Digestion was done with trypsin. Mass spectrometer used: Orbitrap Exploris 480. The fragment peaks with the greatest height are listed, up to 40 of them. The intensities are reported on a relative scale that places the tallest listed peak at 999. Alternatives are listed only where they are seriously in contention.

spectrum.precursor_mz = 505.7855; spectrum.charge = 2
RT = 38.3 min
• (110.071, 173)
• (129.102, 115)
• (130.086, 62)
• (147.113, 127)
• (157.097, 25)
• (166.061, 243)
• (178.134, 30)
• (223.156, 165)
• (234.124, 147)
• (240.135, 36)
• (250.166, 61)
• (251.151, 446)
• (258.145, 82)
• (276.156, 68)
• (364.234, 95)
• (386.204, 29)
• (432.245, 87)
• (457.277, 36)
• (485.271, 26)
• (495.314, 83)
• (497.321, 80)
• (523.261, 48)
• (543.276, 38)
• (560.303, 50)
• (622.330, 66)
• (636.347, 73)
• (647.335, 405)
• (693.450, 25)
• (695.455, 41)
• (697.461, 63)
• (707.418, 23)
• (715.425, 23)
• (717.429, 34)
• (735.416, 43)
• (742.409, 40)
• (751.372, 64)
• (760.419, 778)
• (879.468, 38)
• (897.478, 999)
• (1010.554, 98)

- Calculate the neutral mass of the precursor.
  The value is 1009.556 Da, the product of (m/z − 1.00728) and 2.

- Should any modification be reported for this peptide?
  Modifications to report: none.

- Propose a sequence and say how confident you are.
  {"IHLSQGVEK": 0.99}

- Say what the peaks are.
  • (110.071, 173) imm. H
• (129.102, 115) y1-H2O
• (130.086, 62) y1-NH3
• (147.113, 127) y1
• (157.097, 25) internal-GV
• (166.061, 243) unknown
• (178.134, 30) unknown
• (223.156, 165) a2
• (234.124, 147) unknown
• (240.135, 36) unknown
• (250.166, 61) unknown
• (251.151, 446) b2
• (258.145, 82) y2-H2O
• (276.156, 68) y2
• (364.234, 95) b3
• (386.204, 29) internal-LSQG
• (432.245, 87) y4
• (457.277, 36) unknown
• (485.271, 26) unknown
• (495.314, 83) unknown
• (497.321, 80) unknown
• (523.261, 48) unknown
• (543.276, 38) y5-NH3
• (560.303, 50) y5
• (622.330, 66) unknown
• (636.347, 73) b6
• (647.335, 405) y6
• (693.450, 25) unknown
• (695.455, 41) unknown
• (697.461, 63) unknown
• (707.418, 23) a7
• (715.425, 23) unknown
• (717.429, 34) unknown
• (735.416, 43) b7
• (742.409, 40) y7-H2O
• (751.372, 64) unknown
• (760.419, 778) y7
• (879.468, 38) y8-H2O
• (897.478, 999) y8
• (1010.554, 98) unknown

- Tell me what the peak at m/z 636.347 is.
  Peak at m/z 636.347, assigned b6: the first 6 residues (IHLSQG), charge 1+.

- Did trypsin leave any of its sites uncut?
  It has none.

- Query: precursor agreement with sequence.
  m/z calculated: 505.7851. Resulting error: +0.8 ppm.